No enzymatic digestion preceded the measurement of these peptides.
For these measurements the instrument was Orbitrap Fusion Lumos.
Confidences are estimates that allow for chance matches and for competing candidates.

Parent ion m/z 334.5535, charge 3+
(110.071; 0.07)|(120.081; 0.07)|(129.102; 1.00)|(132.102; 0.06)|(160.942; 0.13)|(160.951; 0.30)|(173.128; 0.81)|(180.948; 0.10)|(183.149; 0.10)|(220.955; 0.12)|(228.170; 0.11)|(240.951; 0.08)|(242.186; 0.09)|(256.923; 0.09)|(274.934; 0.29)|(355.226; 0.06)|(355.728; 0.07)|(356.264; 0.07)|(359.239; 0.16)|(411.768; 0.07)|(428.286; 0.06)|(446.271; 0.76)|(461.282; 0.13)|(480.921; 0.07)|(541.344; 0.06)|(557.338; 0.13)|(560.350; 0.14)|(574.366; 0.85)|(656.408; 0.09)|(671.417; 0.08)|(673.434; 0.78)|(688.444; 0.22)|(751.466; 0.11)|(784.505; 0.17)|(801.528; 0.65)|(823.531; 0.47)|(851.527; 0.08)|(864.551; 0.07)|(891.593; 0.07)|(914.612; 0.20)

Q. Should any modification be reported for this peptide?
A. None to report.

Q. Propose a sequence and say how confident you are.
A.
  SLKVKSARL (high, 99%)

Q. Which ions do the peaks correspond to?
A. [(574.366, "y5"), (173.128, "a2"), (673.434, "y6"), (446.271, "y4"), (801.528, "y7"), (914.612, "y8"), (784.505, "y7-NH3"), (359.239, "y3"), (557.338, "y5-NH3"), (228.170, "int(KV)"), (656.408, "y6-NH3"), (242.186, "int(LK)"), (356.264, "int(KVK)"), (132.102, "y1"), (428.286, "b4")]

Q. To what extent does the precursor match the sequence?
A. The error is -0.6 ppm relative to the theoretical m/z of 334.5537.

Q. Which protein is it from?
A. Nesprin-3 (SYNE3, Q6ZMZ3), residues 425 to 433.

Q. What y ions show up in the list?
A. y1, y3, y4, y5, y6, y7 and y8.

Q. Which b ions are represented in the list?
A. b4.